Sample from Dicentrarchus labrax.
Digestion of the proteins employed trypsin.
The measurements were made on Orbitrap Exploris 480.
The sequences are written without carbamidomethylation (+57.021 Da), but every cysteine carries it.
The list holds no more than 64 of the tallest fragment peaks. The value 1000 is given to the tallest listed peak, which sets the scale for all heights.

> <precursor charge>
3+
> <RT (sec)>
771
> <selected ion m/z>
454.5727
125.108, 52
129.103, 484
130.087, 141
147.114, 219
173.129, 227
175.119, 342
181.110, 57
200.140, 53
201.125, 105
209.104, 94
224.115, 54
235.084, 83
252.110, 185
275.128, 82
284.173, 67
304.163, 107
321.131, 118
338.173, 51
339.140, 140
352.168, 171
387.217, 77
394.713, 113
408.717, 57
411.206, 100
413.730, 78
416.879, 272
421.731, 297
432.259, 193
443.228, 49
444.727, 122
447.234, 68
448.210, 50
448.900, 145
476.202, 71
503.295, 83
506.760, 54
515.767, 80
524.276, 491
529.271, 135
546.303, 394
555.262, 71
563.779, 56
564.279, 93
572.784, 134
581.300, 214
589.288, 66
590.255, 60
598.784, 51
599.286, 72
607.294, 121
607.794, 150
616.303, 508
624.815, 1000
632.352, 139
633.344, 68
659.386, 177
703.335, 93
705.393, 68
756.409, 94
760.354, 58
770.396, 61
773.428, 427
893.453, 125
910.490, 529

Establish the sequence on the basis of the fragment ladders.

The precursor is at m/z 454.5727, its charge is 3+, and its neutral mass is 1360.696 Da.

y ions in order from the C-terminus, measured from water plus a proton (19.018):
y1 175.119: +156.101 = R
y2 304.163: +129.044 = E
y3 432.259: +128.096 = K
y4 546.303: +114.044 = N
y5 659.386: +113.083 = L/I
y6 773.428: +114.042 = N
y7 910.490: +137.062 = H
End of the y ladder to MH+: 451.21 = an unresolved gap

Starting from a proton (1.007), the b series reads from the N-terminus:
b2 201.125: +200.118 = possibly L/I + S, or T + V
b? 589.288: +388.163 = an unresolved gap
b? 703.335: +114.047 = N

Between the cleavages of b 201.125 and y 910.490, by the precursor mass: 251.10 = possibly H + N

Together the steps give [gap 200.118][gap 251.10]HNLNKER, with each open stretch written as its mass. I and L are not distinguished.

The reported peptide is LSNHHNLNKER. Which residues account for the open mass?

200.118 Da is LS, whose residues add up to 200.116.
251.10 Da is NH, whose residues add up to 251.102.
Whole peptide: calculated 1360.696 Da, measured 1360.696.

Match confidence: 0.99
Annotation: y1 (175.119), y2 (304.163), y3 (432.259), y4 (546.303), y5 (659.386), y6 (773.428), y6 2+ (387.217), y7 (910.490), y8 2+ (524.276), y9 2+ (581.300), y10 2+ (624.815), y10 3+ (416.879), b2 (201.125), b5 (589.288), b6 (703.335), b6 2+ (352.168), b7 2+ (408.717), y4-NH3 (529.271), y6-NH3 (756.409), y7-NH3 (893.453), y7-NH3 2+ (447.234), y8-NH3 2+ (515.767), y9-NH3 2+ (572.784), y10-NH3 2+ (616.303), a2 (173.129), prec-NH3 3+ (448.900), internal NH-CO (224.115), internal NH (252.110), internal HH (275.128), internal SNH-H2O (321.131), internal SNH (339.140), internal SNHH (476.202)